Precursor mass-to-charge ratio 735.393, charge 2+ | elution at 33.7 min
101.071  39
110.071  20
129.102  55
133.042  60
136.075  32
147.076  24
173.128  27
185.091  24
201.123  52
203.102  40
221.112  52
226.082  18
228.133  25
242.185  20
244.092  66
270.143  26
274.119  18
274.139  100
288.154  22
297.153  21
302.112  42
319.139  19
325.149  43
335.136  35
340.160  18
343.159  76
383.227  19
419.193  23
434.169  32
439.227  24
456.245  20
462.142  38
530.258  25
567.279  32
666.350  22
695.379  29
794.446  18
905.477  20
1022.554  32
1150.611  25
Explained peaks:
immonium Q: 101.071
y2-H2O+: 203.102
y2+: 221.112
b2-H2O+: 226.082
b2+: 244.092
b3-H2O+: 325.149
internal PQN: 340.160
b3+: 343.159
internal PQNV: 439.227
b4+: 456.245
internal PQNVQV: 666.350
b8-H2O+: 905.477
b9+: 1022.554
b10+: 1150.611
Possible sequences:
* ENVLKPQNVQVTT, probability 0.90
PTMs: none; Formula: C63H108N18O22; Monoisotopic mass: 1468.7886 Da; Intensity explained: 37%; Bonds covered: 6 of 12; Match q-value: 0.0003; Measured neutral mass: 1468.771 Da; Cleavage: one end was not made by the enzyme; Residues whose order the peaks leave open: E1-N2, K5-V9

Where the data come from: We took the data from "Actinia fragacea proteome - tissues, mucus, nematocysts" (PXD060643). Species of origin: Actinia fragacea. Recorded for this sample: extract: SDT buffer protein extract, trypsin digest. Digestion: trypsin. For these measurements the instrument was Q Exactive HF and fragmentation was done by HCD.